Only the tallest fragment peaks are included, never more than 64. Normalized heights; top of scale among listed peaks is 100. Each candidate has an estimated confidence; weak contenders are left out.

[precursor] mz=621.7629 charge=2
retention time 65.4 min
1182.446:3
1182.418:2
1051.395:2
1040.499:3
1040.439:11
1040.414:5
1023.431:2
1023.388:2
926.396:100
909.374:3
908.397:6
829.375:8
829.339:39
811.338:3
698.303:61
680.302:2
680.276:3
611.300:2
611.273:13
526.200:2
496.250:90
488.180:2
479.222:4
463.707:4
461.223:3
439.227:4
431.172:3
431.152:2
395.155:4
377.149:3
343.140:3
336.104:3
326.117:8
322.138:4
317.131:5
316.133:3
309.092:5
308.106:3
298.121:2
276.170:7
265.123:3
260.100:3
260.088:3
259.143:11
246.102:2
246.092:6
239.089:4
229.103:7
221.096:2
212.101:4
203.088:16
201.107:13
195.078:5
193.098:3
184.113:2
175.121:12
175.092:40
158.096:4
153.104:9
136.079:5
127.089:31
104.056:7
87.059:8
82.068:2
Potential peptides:
1. AMNPMSDGYTR	very strong
Monoisotopic mass: 1241.5169 Da
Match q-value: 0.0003
From protein: Large ribosomal subunit assembly factor BipA (bipA, O25225)
Location: 426-436
Order taken from the database: A1-M2
Fragment annotation: 926.396 y8 | 496.250 y4 | 698.303 y6 | 175.092 a2 | 829.339 y7 | 203.088 b2 | 611.273 y5 | 175.121 y1 | 1040.439 y9 | 259.143 y2-NH3 | 276.170 y2 | 246.092 int(MN) | 908.397 y8-H2O | 317.131 b3 | 439.227 y3 | 479.222 y4-NH3 | 463.707 y8(2+) | 322.138 int(GYT) | 212.101 int(NP) | 260.088 int(SDG) | 909.374 y8-NH3 | 811.338 y7-H2O | 316.133 int(PMS) | 343.140 int(MNP) | 298.121 int(PMS-H2O) | 1023.431 y9-NH3 | 680.302 y6-H2O | 1051.395 b10-NH3 | 488.180 int(PMSDG)

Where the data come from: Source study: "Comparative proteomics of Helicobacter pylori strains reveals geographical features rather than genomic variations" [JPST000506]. Enzyme used for proteolysis: trypsin.